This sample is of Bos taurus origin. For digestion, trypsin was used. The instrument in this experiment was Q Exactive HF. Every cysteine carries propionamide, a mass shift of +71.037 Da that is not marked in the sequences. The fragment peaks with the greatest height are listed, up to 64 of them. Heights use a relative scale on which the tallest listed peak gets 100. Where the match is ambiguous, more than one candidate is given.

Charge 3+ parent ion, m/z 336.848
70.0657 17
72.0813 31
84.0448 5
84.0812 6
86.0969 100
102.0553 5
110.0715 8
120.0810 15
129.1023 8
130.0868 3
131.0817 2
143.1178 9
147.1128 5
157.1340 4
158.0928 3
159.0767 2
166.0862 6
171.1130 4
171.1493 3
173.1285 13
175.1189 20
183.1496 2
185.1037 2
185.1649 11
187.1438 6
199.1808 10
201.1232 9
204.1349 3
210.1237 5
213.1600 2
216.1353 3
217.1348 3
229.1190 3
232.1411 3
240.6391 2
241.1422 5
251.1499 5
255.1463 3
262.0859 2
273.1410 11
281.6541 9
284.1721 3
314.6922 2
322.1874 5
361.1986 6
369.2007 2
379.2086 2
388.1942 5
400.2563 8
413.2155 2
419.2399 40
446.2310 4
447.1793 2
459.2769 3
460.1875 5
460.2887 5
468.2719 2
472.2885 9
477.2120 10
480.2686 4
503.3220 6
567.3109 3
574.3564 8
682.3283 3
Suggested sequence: SKM[Oxidation]NIPFR
ID confidence: 98%
PTMs: oxidation on M3; Calculated mass: 1007.5222 Da; Share of listed intensity explained: 46%; Bonds covered: 5 of 7; Precursor neutral mass: 1007.522 Da; Order not fixed by the main ion series: S1-K2, M3-N4
Peak identities: {"175.1189": "y1", "322.1874": "y2", "419.2399": "y3", "210.1237": "y3 2+", "216.1353": "b2", "477.2120": "b4", "158.0928": "y1-NH3", "413.2155": "b4-CH4SO", "460.1875": "b4-NH3", "262.0859": "internal M[Oxidation]N", "70.0657": "Imm-P", "84.0812": "Imm-K-NH3", "86.0969": "Imm-L/I", "120.0810": "Imm-F"}